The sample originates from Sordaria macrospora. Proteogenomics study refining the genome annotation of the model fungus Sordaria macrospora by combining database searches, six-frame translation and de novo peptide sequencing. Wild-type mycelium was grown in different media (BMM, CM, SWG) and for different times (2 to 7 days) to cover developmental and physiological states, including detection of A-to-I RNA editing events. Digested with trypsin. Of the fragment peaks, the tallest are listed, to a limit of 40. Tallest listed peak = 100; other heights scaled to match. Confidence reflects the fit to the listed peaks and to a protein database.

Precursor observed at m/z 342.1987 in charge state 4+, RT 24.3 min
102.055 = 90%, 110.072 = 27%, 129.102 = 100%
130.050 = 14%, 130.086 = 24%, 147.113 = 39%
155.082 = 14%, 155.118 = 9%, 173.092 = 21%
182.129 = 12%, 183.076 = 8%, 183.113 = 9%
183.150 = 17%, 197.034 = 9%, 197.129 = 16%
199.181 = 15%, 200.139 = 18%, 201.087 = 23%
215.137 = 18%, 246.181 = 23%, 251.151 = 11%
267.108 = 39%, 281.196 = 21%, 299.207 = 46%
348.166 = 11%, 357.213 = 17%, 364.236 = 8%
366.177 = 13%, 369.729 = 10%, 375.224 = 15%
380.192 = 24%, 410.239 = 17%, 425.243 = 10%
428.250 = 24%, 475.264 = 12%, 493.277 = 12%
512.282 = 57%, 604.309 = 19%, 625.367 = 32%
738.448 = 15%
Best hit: KAVEAELLHEVK
How sure: 0.99
Other possibilities: none found
Modified residues: none; Formula: C61H104N16O19; Calculated mass: 1364.7664 Da; Precursor error: -0.5 ppm; Share of listed intensity explained: 85%; Backbone bonds with an ion: 9 of 11; Taxon: Sordaria macrospora; Precursor neutral mass: 1364.766 Da; Stretches of unproven order: K1-A2, A5-E6
Ion assignments:
102.055 = 90% [imm(E)], 110.072 = 27% [imm(H)], 129.102 = 100% [y1-H2O]
130.050 = 14% [?], 130.086 = 24% [y1-NH3], 147.113 = 39% [y1]
155.082 = 14% [?], 155.118 = 9% [?], 173.092 = 21% [int. EA-CO]
182.129 = 12% [b2-H2O], 183.076 = 8% [int. EA-H2O], 183.113 = 9% [b2-NH3]
183.150 = 17% [?], 197.034 = 9% [?], 197.129 = 16% [?]
199.181 = 15% [?], 200.139 = 18% [b2], 201.087 = 23% [int. EA]
215.137 = 18% [?], 246.181 = 23% [y2], 251.151 = 11% [int. LH]
267.108 = 39% [int. HE], 281.196 = 21% [b3-H2O], 299.207 = 46% [b3]
348.166 = 11% [int. HEV-H2O], 357.213 = 17% [y3-H2O], 364.236 = 8% [int. LLH]
366.177 = 13% [int. HEV], 369.729 = 10% [y6^2], 375.224 = 15% [y3]
380.192 = 24% [int. LHE], 410.239 = 17% [b4-H2O], 425.243 = 10% [y7-H2O^2]
428.250 = 24% [b4], 475.264 = 12% [?], 493.277 = 12% [int. ELLH]
512.282 = 57% [y4], 604.309 = 19% [?], 625.367 = 32% [y5]
738.448 = 15% [y6]